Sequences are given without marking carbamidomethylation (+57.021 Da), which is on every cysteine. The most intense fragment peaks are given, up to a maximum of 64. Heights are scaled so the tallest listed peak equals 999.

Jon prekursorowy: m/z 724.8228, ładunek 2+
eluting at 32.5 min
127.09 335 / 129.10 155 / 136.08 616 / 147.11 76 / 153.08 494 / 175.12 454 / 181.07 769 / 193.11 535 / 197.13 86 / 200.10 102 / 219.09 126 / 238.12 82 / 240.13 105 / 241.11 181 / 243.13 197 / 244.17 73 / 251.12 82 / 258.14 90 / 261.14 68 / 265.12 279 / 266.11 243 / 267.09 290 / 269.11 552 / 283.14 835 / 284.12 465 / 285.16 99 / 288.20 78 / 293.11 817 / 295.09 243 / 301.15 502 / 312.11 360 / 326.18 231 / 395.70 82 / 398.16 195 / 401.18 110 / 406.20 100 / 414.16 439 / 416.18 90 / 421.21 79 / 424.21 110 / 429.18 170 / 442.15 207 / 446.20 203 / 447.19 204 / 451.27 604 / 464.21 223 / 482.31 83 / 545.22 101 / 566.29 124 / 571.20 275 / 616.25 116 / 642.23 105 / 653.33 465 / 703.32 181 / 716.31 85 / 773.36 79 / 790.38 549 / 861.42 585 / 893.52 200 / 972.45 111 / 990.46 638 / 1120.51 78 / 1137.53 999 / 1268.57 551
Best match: (+43.01)-HMFEAHSDYIR
Match probability: 99%
Close rivals: none close
Precursor mass error: +0.5 ppm
Bonds covered: 10 of 10
Protein match: Coatomer subunit beta' (COPB2, P35606)
Protein positions: 93-103
Organism: Homo sapiens
Fragment ions: 136.08 imm Y, 153.08 a1, 175.12 y1, 181.07 b1, 288.20 y2, 312.11 b2, 395.70 y6 2+, 451.27 y3, 566.29 y4, 653.33 y5, 716.31 precursor-NH3 2+, 773.36 y6-NH3, 790.38 y6, 861.42 y7, 972.45 y8-H2O, 990.46 y8, 1120.51 y9-NH3, 1137.53 y9, 1268.57 y10

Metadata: Source species: Homo sapiens. The sample: clinical group: histologically normal; time: adult; material: monocytes; extract: basic reversed-phase peptide fractionation; method: basic reversed-phase fractionation, LTQ Orbitrap Elite; fraction: 07. The data were collected using HCD fragmentation.